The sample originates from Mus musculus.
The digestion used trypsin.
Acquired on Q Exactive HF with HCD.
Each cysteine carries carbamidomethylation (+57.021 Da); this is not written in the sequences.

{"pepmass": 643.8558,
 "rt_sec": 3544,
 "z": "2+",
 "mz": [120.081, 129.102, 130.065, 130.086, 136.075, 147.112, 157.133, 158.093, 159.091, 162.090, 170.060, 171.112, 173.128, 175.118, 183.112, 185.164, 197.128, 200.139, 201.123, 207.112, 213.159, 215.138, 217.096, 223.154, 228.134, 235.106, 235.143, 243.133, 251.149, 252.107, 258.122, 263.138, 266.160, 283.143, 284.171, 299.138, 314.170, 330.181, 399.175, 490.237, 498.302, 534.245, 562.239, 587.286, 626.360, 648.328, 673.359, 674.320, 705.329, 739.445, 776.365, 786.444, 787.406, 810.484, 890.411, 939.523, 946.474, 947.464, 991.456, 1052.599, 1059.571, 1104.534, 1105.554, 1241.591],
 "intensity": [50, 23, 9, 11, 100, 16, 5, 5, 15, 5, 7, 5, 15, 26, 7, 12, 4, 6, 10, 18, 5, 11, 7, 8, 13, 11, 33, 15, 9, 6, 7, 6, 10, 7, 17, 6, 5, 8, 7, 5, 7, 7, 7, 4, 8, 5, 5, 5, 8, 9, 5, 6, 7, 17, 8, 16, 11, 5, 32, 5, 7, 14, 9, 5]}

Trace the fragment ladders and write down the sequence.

The precursor ion (m/z 643.8558, charge 2+) has a neutral mass of 1285.697 Da.

y ions in order from the C-terminus, measured from water plus a proton (19.018):
y1 147.112: +128.094 = K
y2 284.171: +137.059 = H
y4 498.302: +214.131 = a gap that could be L/I + T
y5 626.360: +128.058 = Q
y6 739.445: +113.085 = L/I
y7 810.484: +71.039 = A
y8 939.523: +129.039 = E
y9 1052.599: +113.076 = L/I
From the last y ion to the intact peptide (MH+): 234.11 = a gap that could be A + Y, or F + S, or H + P

What the steps support is (234.11 Da)LEALQ(214.131 Da)HK; they leave the rest open. I and L are not distinguished.

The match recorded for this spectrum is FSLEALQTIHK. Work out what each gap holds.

- FS: calculated 234.100, observed 234.11
- TI: calculated 214.132, observed 214.131
The peptide's calculated mass is 1285.703 Da.

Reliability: high, 99%
Assignments: 120.081 [imm F], 129.102 [y1-H2O], 130.086 [y1-NH3], 147.112 [y1], 207.112 [a2], 217.096 [b2-H2O], 235.106 [b2], 266.160 [y2-H2O], 284.171 [y2], 314.170 [internal LEA], 330.181 [b3-H2O], 498.302 [y4], 626.360 [y5], 739.445 [y6], 810.484 [y7], 939.523 [y8], 1052.599 [y9]